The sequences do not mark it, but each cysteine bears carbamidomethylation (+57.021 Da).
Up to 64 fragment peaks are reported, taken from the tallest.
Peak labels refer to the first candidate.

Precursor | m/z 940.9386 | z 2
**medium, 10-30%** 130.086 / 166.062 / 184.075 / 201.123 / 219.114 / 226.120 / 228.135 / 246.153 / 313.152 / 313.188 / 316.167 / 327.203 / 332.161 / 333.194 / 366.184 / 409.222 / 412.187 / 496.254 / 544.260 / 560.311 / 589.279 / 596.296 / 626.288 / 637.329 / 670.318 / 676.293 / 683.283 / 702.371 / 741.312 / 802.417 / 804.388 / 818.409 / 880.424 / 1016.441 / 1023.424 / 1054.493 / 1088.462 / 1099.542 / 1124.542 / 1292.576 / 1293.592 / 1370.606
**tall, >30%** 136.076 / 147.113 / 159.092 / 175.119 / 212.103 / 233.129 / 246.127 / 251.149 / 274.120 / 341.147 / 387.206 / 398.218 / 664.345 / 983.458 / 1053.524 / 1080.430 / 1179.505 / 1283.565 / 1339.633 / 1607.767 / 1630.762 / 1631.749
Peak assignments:
mz,ion
147.113,y(1) +K
1023.424,y(10)
1080.430,y(11) +G
1179.505,y(12) +V
1292.576,y(13) +L
1607.767,y(16) +LMA
804.388,y(16) 2+
274.120,b(2) +CL
387.206,b(3) +L
589.279,b(5) +MA
702.371,b(6) +L
130.086,y(1)-NH3
246.127,a(2)
316.167,int LMA
327.203,int LVGG
Candidate: CLLMALVGGNDNSSNGMK
Confidence: fairly high, 90%
Alternative assignments: -
Theoretical neutral mass: 1879.8590 Da
Intensity explained: 29%
Backbone bonds with an ion: 7 of 17
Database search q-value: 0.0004
Measured neutral mass: 1879.863 Da

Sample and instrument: Cleaved with trypsin. Ions fragmented via HCD.